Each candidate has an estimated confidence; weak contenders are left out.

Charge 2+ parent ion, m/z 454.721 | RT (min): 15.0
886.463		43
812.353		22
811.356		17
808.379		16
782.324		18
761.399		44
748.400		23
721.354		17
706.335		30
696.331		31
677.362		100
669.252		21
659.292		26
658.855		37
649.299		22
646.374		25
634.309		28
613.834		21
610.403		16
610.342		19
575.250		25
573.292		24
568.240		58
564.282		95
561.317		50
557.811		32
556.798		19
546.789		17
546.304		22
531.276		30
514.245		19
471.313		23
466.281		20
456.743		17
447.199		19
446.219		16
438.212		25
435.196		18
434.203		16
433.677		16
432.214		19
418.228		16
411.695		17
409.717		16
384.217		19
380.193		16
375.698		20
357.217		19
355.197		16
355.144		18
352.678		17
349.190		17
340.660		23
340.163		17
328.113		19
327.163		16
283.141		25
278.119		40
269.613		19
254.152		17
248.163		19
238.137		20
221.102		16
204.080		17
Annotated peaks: {"y2": 248.163, "y5": 564.282, "y6": 677.362, "y7": 748.400, "a2": 204.080}
Proposed peptide: C[+57.0215]ALNMATK
Probability correct: 0.95
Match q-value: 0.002
Precursor neutral mass: 907.427 Da
Order taken from the database: N4-A6, T7-K8

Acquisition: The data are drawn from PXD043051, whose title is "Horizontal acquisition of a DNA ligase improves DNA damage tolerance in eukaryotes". The sample was taken from Adineta vaga. Recorded for this sample: material: whole animal soluble protein extract. Protein digestion was performed with trypsin. Instrument for these spectra: timsTOF Pro.